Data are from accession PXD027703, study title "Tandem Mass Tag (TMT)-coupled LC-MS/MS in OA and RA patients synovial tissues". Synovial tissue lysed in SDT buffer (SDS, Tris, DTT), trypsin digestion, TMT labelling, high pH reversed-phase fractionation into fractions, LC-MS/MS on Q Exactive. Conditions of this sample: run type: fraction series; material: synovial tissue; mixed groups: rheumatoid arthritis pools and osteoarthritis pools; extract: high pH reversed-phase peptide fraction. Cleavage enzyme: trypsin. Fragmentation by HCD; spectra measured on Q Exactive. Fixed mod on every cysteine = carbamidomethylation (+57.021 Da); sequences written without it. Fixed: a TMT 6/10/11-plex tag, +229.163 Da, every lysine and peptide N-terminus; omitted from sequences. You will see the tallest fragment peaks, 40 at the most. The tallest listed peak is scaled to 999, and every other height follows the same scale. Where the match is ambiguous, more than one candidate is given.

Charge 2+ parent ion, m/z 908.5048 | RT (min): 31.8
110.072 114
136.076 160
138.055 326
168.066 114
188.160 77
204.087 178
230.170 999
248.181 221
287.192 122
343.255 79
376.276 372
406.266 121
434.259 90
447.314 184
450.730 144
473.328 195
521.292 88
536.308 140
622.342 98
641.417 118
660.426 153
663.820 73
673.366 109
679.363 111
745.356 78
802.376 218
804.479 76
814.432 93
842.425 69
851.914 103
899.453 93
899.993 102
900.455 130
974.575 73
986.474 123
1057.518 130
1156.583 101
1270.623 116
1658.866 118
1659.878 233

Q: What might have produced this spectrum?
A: GFSTGYGSAVNVAK
Match probability: 0.99

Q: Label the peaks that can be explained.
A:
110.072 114 unknown
136.076 160 Imm-Y
138.055 326 unknown
168.066 114 unknown
188.160 77 unknown
204.087 178 unknown
230.170 999 cleaved tag
248.181 221 unknown
287.192 122 b1
343.255 79 unknown
376.276 372 y1
406.266 121 a2
434.259 90 b2
447.314 184 y2
450.730 144 unknown
473.328 195 unknown
521.292 88 b3
536.308 140 unknown
622.342 98 b4
641.417 118 unknown
660.426 153 y4
663.820 73 unknown
673.366 109 unknown
679.363 111 b5
745.356 78 unknown
802.376 218 unknown
804.479 76 unknown
814.432 93 a6
842.425 69 b6
851.914 103 unknown
899.453 93 b7
899.993 102 precursor-NH3(2+)
900.455 130 unknown
974.575 73 y8
986.474 123 b8
1057.518 130 b9
1156.583 101 b10
1270.623 116 b11
1658.866 118 unknown
1659.878 233 unknown